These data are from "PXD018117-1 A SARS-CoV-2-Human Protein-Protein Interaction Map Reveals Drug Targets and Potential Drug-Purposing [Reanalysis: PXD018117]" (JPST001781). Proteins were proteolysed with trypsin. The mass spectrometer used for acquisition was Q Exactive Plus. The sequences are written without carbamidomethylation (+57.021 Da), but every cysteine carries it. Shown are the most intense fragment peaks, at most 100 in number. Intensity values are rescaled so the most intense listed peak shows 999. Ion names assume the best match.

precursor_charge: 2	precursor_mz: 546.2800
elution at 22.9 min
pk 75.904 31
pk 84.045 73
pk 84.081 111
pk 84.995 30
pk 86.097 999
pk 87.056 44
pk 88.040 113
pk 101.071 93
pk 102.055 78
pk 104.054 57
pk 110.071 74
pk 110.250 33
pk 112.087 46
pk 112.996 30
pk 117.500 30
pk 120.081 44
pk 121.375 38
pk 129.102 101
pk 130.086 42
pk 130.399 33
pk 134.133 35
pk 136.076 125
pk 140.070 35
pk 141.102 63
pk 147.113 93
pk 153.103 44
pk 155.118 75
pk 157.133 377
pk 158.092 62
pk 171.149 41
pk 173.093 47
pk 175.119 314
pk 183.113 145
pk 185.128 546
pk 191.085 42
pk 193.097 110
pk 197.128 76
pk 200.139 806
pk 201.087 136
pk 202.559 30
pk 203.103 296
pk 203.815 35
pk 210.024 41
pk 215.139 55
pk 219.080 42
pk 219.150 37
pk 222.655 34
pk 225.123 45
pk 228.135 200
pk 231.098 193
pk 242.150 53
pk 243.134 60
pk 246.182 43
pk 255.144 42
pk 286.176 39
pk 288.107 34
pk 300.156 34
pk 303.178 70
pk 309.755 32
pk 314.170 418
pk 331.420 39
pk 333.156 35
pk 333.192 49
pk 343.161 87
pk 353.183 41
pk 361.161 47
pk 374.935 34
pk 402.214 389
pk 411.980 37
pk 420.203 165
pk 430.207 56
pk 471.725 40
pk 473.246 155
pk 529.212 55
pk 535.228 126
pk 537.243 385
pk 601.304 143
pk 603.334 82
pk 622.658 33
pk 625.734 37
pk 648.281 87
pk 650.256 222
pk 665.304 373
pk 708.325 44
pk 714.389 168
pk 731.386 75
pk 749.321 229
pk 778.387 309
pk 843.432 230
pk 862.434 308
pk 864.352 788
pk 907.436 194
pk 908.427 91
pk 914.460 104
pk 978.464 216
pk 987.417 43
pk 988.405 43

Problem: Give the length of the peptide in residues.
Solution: Residues: 9.

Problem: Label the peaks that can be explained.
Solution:
ion	m/z
E-18 immonium	84.045
L/I immonium	86.097
Q immonium	101.071
E immonium	102.055
M immonium	104.054
R-17 immonium	112.087
a2	157.133
y1-17	158.092
y1	175.119
b2	185.128
a3	286.176
y2	303.178
b3	314.170
y5^2+	333.156
y4-64	473.246
y4	537.243
y5-64	601.304
y5-17	648.281
y5	665.304
y6-64	714.389
y6	778.387
y7-64	843.432
y7	907.436
y8	978.464

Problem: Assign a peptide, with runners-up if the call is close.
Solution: IAELQSM(ox)QR
Reliability: confident

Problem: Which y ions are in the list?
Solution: y1, y2, y4, y5, y6, y7 and y8.